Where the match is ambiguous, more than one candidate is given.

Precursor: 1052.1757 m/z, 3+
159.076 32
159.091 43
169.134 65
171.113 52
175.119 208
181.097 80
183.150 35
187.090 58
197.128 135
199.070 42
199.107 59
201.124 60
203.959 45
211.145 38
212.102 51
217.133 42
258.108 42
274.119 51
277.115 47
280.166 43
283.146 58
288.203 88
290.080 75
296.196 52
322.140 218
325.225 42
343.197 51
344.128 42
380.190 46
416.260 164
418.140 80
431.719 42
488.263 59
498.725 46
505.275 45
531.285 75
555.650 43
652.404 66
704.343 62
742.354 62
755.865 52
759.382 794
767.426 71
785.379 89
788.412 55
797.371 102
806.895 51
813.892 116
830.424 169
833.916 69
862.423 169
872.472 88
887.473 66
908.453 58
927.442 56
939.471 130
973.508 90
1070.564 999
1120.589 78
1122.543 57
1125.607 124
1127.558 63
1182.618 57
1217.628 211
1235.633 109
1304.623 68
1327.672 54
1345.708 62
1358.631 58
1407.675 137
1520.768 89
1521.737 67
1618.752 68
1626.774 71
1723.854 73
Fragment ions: [(1070.564, "y9+"), (759.382, "y6+"), (322.140, "b3+"), (1217.628, "y10+"), (175.119, "y1+"), (416.260, "y3+"), (1407.675, "b13+"), (197.128, "int(PV)"), (1235.633, "b11+"), (973.508, "y8+"), (1520.768, "b14+"), (872.472, "y7+"), (181.097, "int(PT-H2O)"), (418.140, "int(C(+57.02)EQ)"), (1120.589, "b10+"), (531.285, "y4+"), (290.080, "int(C(+57.02)E)"), (652.404, "int(PVKDVI)"), (169.134, "int(PV-CO)"), (704.343, "b13++"), (742.354, "y6-NH3+"), (1345.708, "y11+"), (199.107, "int(PT)"), (908.453, "b8+"), (1327.672, "y11-H2O+"), (171.113, "int(PT-CO)"), (343.197, "int(VKD)"), (274.119, "int(LC(+57.02))"), (380.190, "y6++"), (258.108, "int(EQ)"), (325.225, "int(PVK)"), (344.128, "int(PMD)"), (211.145, "int(LP)"), (183.150, "int(LP-CO)"), (159.076, "b2+")]
Candidate peptides:
- SAYFPVKDVIDGDLC(+57.02)EQFPTLPMDLQR	99%
Modified residues: carbamidomethylation on C15
Theoretical neutral mass: 3153.5151 Da
Bonds covered: 16 of 26

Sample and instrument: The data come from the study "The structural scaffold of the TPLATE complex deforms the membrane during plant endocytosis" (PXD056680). Sampled organism(s): Arabidopsis thaliana. Proteolytic enzyme: trypsin.